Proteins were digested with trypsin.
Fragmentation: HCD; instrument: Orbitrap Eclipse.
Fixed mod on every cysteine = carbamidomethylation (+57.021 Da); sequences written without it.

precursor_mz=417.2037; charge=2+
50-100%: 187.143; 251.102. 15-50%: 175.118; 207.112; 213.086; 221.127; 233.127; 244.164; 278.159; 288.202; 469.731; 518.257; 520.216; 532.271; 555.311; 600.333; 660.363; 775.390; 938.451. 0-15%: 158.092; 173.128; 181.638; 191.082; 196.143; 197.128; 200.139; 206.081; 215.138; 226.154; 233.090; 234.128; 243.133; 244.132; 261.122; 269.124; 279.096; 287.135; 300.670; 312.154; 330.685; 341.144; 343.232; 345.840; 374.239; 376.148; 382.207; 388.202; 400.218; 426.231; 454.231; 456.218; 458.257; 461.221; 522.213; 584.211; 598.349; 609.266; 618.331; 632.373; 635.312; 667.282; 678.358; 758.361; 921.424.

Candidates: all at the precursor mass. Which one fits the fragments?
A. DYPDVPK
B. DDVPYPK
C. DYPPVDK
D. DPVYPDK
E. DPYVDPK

Answer: A

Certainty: 95%
Assignments: [(226.154, "y2-H2O"), (244.164, "y2"), (251.102, "a2"), (278.159, "y5^2"), (279.096, "b2"), (312.154, "int(PDV)"), (343.232, "y3"), (376.148, "b3"), (458.257, "y4"), (555.311, "y5")]